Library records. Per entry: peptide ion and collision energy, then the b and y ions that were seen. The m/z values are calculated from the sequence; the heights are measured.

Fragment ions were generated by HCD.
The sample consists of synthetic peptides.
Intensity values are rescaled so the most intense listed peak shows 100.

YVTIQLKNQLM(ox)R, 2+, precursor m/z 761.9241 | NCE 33
175.119 24 y1+
263.139 93 b2+
364.187 100 b3+
459.763 4 y7++
477.271 4 b4+
523.792 15 y8++
563.297 6 y4+
580.334 15 y9++
605.329 5 b5+
630.858 61 y10++
677.340 51 y5+
680.392 6 y11++
805.435 62 y6+
918.519 57 y7+
1046.578 66 y8+
1159.662 13 y9+
1260.709 29 y10+

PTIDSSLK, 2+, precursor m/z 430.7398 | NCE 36
147.113 77 y1+
199.108 55 b2+
260.197 59 y2+
312.192 8 b3+
347.229 45 y3+
427.219 19 b4+
434.261 97 y4+
514.251 2 b5+
549.288 82 y5+
662.372 68 y6+
763.420 100 y7+

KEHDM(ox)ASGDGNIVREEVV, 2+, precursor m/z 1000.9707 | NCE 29
395.204 22 b3+
510.231 51 b4+
631.341 12 y5+
730.409 14 y6+
763.854 11 b14++
828.376 14 b15++
872.402 100 y16++
892.897 69 b16++
936.923 29 y17++
942.431 88 b17++
987.384 31 b9+
1014.558 74 y9+
1186.606 15 y11+
1273.638 16 y12+
1344.675 17 y13+
1491.711 17 y14+

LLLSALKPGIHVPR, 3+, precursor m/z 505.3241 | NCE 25
175.119 1 y1+
227.175 31 b2+
254.653 2 y4++
340.259 4 b3+
371.240 2 y3+
388.232 3 y7++
427.292 1 b4+
452.280 4 y8++
498.329 1 b5+
508.299 2 y4+
508.822 8 y9++
544.340 12 y10++
587.856 52 y11++
644.398 100 y12++
700.940 9 y13++
775.457 17 y7+
903.552 1 y8+

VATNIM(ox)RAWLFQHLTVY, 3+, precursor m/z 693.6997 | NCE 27
171.113 62 b2+
182.081 100 y1+
272.160 12 b3+
281.150 28 y2+
495.281 7 y4+
499.287 4 b5+
530.274 18 b9++
586.816 11 b10++
632.340 13 y5+
790.906 17 y12++
792.909 23 b13++
847.448 20 y13++
849.451 24 b14++
873.461 19 b8+
899.975 67 b15++
904.469 30 y14++
907.467 25 y7+
949.509 22 b16++
954.993 93 y15++
990.512 41 y16++
1020.551 13 y8+

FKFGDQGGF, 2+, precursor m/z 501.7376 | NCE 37
166.086 100 y1+
223.108 31 y2+
276.171 16 b2+
280.129 3 y3+
408.188 2 y4+
423.239 7 b3+
480.261 4 b4+
595.287 4 b5+
723.346 2 b6+
727.305 2 y7+
837.389 4 b8+
855.400 8 y8+

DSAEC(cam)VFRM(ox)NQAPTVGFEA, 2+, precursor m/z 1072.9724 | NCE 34
203.066 6 b2+
219.098 24 y2+
274.103 11 b3+
366.166 17 y3+
403.146 21 b4+
423.187 8 y4+
522.256 30 y5+
563.177 15 b5+
613.750 16 b10++
623.304 4 y6+
662.245 16 b6+
677.779 48 b11++
713.298 51 b12++
720.356 100 y7+
791.393 14 y8+
809.313 10 b7+
812.348 4 b14++
965.415 20 b8+
1112.450 7 b9+
1226.493 14 b10+
1336.631 4 y12+
1354.551 25 b11+
1425.589 58 b12+

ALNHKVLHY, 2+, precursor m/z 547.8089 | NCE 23
182.081 8 y1+
185.128 5 b2+
299.171 3 b3+
319.140 16 y2+
398.727 4 y6++
432.224 7 y3+
436.230 6 b4+
455.748 26 y7++
457.272 100 b8++
512.290 4 y8++
531.293 5 y4+
564.325 6 b5+
659.388 6 y5+
663.394 6 b6+
776.478 12 b7+
796.446 8 y6+
910.489 7 y7+

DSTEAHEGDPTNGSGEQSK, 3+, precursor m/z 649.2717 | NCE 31
147.113 5 y1+
203.066 16 b2+
234.145 14 y2+
304.114 2 b3+
362.203 9 y3+
403.686 5 y8++
414.162 2 b8++
433.157 4 b4+
471.675 4 b9++
491.246 4 y4+
502.736 26 y10++
504.194 3 b5+
520.202 8 b10++
548.267 34 y5+
570.726 13 b11++
635.299 31 y6+
641.253 6 b6+
656.258 5 b13++
692.321 75 y7+
721.811 4 y14++
757.329 6 y15++
770.295 10 b7+
806.364 77 y8+
821.851 5 y16++
827.317 13 b8+
872.374 14 y17++
907.412 13 y9+
942.344 100 b9+
1004.464 6 y10+
1039.396 4 b10+
1140.444 8 b11+

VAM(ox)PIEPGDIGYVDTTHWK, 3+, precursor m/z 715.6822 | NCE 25
147.113 4 y1+
171.113 18 b2+
318.148 39 b3+
333.192 4 y2+
443.725 3 y7++
470.251 4 y3+
528.285 4 b5+
553.767 4 y9++
610.309 14 y10++
657.328 7 b6+
667.822 2 y11++
672.346 5 y5+
744.859 29 y13++
787.373 12 y6+
809.381 14 y14++
865.923 3 y15++
886.442 10 y7+
914.449 100 y16++
926.429 7 b9+
987.967 6 y17++
1049.505 2 y8+
1096.534 4 b11+
1106.526 11 y9+
1219.611 2 y10+
1488.712 8 y13+

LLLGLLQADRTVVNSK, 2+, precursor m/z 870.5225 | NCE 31
147.113 29 y1+
227.175 100 b2+
234.145 57 y2+
340.259 10 b3+
348.188 73 y3+
397.281 77 b4+
447.256 44 y4+
510.365 42 b5+
546.325 6 y5+
547.340 3 b10++
559.302 5 y10++
597.864 9 b11++
615.844 11 y11++
623.449 9 b6+
647.372 9 y6+
672.386 12 y12++
700.896 35 y13++
751.508 4 b7+
757.438 76 y14++
797.470 4 b15++
803.473 34 y7+
813.981 17 y15++
822.545 3 b8+
918.500 19 y8+
989.537 50 y9+
1093.673 7 b10+
1117.596 72 y10+
1194.720 7 b11+
1230.680 65 y11+
1293.789 24 b12+
1343.764 12 y12+
1392.857 34 b13+
1400.786 47 y13+
1506.900 18 b14+
1513.870 24 y14+
1593.932 7 b15+

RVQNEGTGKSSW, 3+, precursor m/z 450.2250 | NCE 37
192.621 5 b3++
205.097 32 y1+
256.177 52 b2+
292.129 4 y2+
361.677 3 y7++
384.235 79 b3+
498.278 100 b4+
507.256 12 y4+
564.278 28 y5+
627.321 13 b5+
665.325 9 y6+
684.342 13 b6+
722.347 9 y7+
842.411 8 b8+

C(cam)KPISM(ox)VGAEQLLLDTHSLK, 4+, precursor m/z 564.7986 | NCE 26
147.113 14 y1+
260.197 4 y2+
289.133 4 b2+
347.229 4 y3+
367.172 25 b6++
407.227 9 y7++
416.706 11 b7++
445.217 8 b8++
463.769 9 y8++
480.736 4 b9++
499.270 14 b4+
508.619 5 y14+++
545.257 3 b10++
557.631 3 y15+++
584.340 4 y10++
585.336 13 y5+
586.302 9 b5+
609.286 30 b11++
648.862 10 y11++
665.828 13 b12++
666.333 9 b18+++
684.380 17 y12++
699.385 4 y19+++
700.362 36 y6+
712.891 100 y13++
722.370 4 b13++
733.337 32 b6+
762.425 43 y14++
813.446 53 y7+
926.531 25 y8+
1039.615 9 y9+
1167.673 3 y10+